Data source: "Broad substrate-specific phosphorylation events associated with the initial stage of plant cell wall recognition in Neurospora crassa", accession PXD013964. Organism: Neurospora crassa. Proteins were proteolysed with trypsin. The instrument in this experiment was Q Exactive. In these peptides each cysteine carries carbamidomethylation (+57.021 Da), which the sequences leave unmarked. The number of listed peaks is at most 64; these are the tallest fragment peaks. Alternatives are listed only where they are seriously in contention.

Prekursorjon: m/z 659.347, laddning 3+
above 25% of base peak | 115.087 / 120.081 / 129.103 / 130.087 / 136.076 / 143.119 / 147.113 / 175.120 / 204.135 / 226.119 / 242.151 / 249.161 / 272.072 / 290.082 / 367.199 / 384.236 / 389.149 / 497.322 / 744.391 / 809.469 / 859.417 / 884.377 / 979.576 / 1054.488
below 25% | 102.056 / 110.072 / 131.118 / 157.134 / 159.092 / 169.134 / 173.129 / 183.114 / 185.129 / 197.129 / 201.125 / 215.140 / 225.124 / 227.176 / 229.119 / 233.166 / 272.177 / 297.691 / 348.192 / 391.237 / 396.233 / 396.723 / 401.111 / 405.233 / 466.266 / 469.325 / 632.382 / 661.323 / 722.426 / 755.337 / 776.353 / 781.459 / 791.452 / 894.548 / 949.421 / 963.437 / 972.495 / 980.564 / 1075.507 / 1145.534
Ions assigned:
y1	147.11
y2	204.14
y3	367.20
y4	466.27
y6	755.34
y7	884.38
y9	1054.49
b3	384.24
b4	497.32
b4^2+	249.16
b5^2+	297.69
b6	722.43
b7	809.47
b7^2+	405.23
b9	979.58
y1-H2O	129.10
y1-NH3	130.09
y4-NH3^2+	225.12
b7-H2O	791.45
b7-H2O^2+	396.23
b7-NH3^2+	396.72
a4	469.33
SL-CO internal	173.13
SL-H2O internal	183.11
SL internal	201.13
PQ internal	226.12
EV internal	229.12
EC-H2O internal	272.07
EC internal	290.08
CEV internal	389.15
immonium E	102.06
immonium Y	136.08
Plausible peptides:
#1 LNRIPQSLGIECEVYGK: 99%
Mods: only the fixed ones | Calculated monoisotopic mass: 1975.0197 Da | From protein: Cystathionine beta-synthase (NCU08216, Q7S3M7) | Taxon: Neurospora crassa | Residues whose order the peaks leave open: L1-R3, C12-E13